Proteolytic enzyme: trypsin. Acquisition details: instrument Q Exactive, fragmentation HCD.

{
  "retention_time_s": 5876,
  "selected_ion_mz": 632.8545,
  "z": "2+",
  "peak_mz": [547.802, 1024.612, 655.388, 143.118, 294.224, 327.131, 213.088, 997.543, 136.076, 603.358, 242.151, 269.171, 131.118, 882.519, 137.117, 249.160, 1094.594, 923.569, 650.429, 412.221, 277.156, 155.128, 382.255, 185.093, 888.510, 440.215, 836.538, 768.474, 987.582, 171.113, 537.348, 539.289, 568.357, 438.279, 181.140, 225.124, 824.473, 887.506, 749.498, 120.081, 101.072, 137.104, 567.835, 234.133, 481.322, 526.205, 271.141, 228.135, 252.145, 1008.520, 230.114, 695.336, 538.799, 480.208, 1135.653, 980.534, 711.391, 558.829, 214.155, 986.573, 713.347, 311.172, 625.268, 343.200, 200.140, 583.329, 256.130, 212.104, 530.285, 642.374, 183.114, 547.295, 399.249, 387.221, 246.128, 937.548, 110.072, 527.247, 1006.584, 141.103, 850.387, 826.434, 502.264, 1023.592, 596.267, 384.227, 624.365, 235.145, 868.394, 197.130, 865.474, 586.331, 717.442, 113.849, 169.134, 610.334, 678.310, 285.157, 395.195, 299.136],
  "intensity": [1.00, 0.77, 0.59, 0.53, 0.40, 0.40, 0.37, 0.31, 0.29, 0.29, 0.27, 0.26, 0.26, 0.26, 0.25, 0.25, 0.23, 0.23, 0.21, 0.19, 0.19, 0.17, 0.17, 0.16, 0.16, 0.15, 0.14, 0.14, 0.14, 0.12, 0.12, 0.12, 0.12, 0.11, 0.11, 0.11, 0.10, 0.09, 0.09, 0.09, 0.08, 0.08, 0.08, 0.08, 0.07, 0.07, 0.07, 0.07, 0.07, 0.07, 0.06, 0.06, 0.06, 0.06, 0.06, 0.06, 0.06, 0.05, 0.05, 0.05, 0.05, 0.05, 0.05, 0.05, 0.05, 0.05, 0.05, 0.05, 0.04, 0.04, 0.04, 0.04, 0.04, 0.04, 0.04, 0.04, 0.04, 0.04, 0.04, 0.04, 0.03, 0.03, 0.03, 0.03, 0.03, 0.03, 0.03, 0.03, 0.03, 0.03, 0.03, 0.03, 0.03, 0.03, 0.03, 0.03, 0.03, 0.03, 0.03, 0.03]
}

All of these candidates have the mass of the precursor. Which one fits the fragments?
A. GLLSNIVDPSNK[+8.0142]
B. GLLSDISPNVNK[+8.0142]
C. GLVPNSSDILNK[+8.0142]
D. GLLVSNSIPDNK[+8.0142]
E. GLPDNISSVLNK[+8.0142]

It's E: GLPDNISSVLNK[+8.0142].

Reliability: confident
Explained peaks: 547.802 -> y10++, 655.388 -> y6, 143.118 -> a2, 327.131 -> internal PDN, 997.543 -> y9, 269.171 -> y2, 882.519 -> y8, 137.117 -> y1-H2O, 1094.594 -> y10, 155.128 -> y1, 382.255 -> y3, 440.215 -> internal LPDN, 768.474 -> y7, 171.113 -> b2, 539.289 -> y10-NH3++, 568.357 -> y5, 481.322 -> y4, 252.145 -> y2-NH3, 538.799 -> y10-H2O++, 480.208 -> b5-NH3, 527.247 -> internal PDNIS